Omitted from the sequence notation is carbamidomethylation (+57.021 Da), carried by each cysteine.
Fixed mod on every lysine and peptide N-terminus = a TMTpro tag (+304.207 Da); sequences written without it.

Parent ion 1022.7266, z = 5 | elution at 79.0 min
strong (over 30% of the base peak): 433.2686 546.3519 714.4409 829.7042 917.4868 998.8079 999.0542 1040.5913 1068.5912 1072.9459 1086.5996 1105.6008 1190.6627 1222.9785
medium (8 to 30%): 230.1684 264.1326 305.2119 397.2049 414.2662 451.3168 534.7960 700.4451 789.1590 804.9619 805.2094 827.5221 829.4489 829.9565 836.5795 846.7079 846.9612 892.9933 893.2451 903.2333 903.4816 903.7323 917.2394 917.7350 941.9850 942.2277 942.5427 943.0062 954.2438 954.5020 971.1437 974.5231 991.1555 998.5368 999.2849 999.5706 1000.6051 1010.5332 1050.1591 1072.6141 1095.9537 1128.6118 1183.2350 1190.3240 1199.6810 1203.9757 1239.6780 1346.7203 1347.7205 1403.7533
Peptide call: QLPALDGSLM[+15.9949]GPES[+79.9663]PPAQEEEAPVS[+79.9663]PHKKPAPQKR, probability 0.90
Modified residues: oxidation on M10, phosphorylation on S14 and phosphorylation on S25 | Molecular formula: C194[13C]28H364N50[15N]8O71P2S | Error: -11.5 ppm | Backbone bonds with an ion: 12 of 34 | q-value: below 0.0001 | Source protein: Protein KRI1 homolog (KRI1, Q8N9T8) | Protein positions: 615-649 | Order not shown by the fragments: P3-A4, P12-S25, P26-K29, P30-R35
Fragment ions: tag ion 305.2119 | internal PALD 397.2049 | b(1) 433.2686 | b(2) 546.3519 | y(10)³⁺ 700.4451 | b(4) 714.4409 | b(5) 827.5221 | b(6) 942.5427 | b(7) 999.5706 | y(6) 1000.6051 | y(10)²⁺ 1050.1591 | b(8)-H2O 1068.5912 | b(8) 1086.5996 | b(9) 1199.6810 | b(10) 1346.7203 | b(10) isotope 1347.7205 | b(11) 1403.7533

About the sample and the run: The study covers Homo sapiens and Bos taurus. Tryptic digests labelled with TMTpro, quenched/treated with Tris, hydroxylamine or methylamine (or methanol, ammonium hydroxide for protein mix, 3 h); channels pooled and phosphopeptides enriched with magnetic Zr IMAC beads; LC-MS/MS on Orbitrap Ascend. The sample: strain: Expi293; material: cell line tryptic peptides; treatment: pooled quench conditions; extract: phosphopeptide enriched (Zr IMAC); pooled channels: Tris, hydroxylamine, methylamine quench. Protease: trypsin. Spectra were recorded on Orbitrap Ascend using HCD fragmentation.